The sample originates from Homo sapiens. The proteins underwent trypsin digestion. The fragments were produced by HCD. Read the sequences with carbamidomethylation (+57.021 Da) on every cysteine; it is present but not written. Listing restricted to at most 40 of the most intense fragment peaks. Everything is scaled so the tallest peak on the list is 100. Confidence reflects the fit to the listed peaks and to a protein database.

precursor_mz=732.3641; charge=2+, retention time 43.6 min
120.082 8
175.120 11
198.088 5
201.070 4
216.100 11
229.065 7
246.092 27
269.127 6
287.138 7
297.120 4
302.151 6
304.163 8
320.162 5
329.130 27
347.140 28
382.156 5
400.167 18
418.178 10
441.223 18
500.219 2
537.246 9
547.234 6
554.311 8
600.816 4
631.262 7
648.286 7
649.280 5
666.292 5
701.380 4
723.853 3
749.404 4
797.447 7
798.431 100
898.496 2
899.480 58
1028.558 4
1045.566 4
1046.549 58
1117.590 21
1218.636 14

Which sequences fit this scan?
#1 MNTAFTPFLHQ(deam)R, 99%

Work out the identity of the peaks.
120.082 (immonium F), 175.120 (y1+), 198.088 (internal-NT-H2O), 216.100 (internal-NT), 229.065 (b2-NH3+), 246.092 (b2+), 287.138 (y2-NH3+), 302.151 (internal-TAF-H2O), 304.163 (y2+), 320.162 (internal-TAF), 329.130 (b3-H2O+), 347.140 (b3+), 400.167 (b4-H2O+), 418.178 (b4+), 441.223 (y3+), 547.234 (b5-H2O+), 554.311 (y4+), 600.816 (y10-H2O++), 648.286 (b6-H2O+), 666.292 (b6+), 701.380 (y5+), 723.853 (precursor-NH3++), 798.431 (y6+), 899.480 (y7+), 1046.549 (y8+), 1117.590 (y9+), 1218.636 (y10+)

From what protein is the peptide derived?
Folliculin (FLCN, Q8NFG4), residues 222 to 233.

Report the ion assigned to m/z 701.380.
The peak at m/z 701.380 belongs to y5+, i.e. the last 5 residues (FLHQR), charge 1+.

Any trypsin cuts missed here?
None were missed.